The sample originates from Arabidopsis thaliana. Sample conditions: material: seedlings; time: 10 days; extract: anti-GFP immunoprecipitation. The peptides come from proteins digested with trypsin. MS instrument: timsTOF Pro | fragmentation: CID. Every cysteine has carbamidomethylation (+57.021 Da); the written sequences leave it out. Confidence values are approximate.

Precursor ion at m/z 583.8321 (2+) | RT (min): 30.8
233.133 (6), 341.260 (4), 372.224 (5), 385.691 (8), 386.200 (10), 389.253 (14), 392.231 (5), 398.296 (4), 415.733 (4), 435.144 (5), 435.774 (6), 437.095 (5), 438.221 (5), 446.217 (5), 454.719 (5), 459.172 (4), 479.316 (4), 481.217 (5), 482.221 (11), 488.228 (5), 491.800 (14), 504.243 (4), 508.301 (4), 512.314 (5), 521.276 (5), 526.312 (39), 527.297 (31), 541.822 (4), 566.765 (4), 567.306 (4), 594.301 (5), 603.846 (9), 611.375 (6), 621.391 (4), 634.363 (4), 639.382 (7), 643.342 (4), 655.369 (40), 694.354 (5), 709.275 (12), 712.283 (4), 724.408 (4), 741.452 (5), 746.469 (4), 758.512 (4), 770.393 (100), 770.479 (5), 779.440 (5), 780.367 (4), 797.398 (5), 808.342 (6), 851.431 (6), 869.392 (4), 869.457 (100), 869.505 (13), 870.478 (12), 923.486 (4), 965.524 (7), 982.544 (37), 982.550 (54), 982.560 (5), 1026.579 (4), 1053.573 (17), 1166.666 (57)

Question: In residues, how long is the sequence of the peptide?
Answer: 10 residues.

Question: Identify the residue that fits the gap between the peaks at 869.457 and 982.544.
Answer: gap=113.087; residue=leucine or isoleucine (L/I); residue mass=113.084

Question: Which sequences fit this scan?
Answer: LAIVDEHLTR (very strong)

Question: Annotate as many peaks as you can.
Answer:
389.253	y3
526.312	y4
655.369	y5
770.393	y6
385.691	y6^2
869.457	y7
982.544	y8
1053.573	y9
527.297	y9^2
512.314	b5
372.224	y3-17
508.301	y4-18
851.431	y7-18
965.524	y8-17
1166.666	p

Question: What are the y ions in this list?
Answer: y3, y4, y5, y6, y7, y8 and y9.